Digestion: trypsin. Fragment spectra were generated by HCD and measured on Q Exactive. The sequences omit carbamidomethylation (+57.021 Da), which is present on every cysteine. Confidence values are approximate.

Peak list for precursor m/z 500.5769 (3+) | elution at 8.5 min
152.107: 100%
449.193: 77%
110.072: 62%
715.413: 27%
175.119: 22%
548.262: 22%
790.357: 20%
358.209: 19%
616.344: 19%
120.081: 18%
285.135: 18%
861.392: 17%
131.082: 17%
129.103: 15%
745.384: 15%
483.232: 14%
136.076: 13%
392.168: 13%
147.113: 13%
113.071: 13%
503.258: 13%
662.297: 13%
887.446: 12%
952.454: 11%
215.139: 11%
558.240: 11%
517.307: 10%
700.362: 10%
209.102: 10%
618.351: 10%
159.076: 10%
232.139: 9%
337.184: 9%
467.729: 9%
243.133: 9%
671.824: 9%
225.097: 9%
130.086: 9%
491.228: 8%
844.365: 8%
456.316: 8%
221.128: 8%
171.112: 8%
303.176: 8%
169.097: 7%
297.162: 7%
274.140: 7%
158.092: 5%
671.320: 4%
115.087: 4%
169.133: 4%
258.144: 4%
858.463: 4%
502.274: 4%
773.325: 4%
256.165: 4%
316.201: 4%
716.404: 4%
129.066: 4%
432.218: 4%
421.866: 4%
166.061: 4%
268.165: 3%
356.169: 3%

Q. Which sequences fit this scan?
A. GTK(+68.03)FHAGANVGCGR [high, 99%]

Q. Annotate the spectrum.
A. 449.193 (y4+), 110.072 (imm H), 175.119 (y1+), 548.262 (y5+), 790.357 (y8+), 120.081 (imm F), 285.135 (int(FH)), 861.392 (y9+), 131.082 (a2+), 392.168 (y3+), 662.297 (y6+), 952.454 (b9+), 209.102 (int(HA)), 159.076 (b2+), 232.139 (y2+), 337.184 (b3-H2O+), 467.729 (b9-H2O++), 225.097 (y4++), 491.228 (y10-NH3++), 844.365 (y9-NH3+), 169.097 (b3-H2O++), 158.092 (y1-NH3+), 671.320 (y12++), 502.274 (b4+), 773.325 (y8-NH3+), 129.066 (int(AG)), 356.169 (int(FHA))
Further peaks fit a co-eluting peptide: AALELAEQR, charge 2, m/z 500.77; its peaks: 256.165 (b3+), 303.176 (y2+), 432.218 (y3+), 503.258 (y4+), 745.384 (y6+), 858.463 (y7+)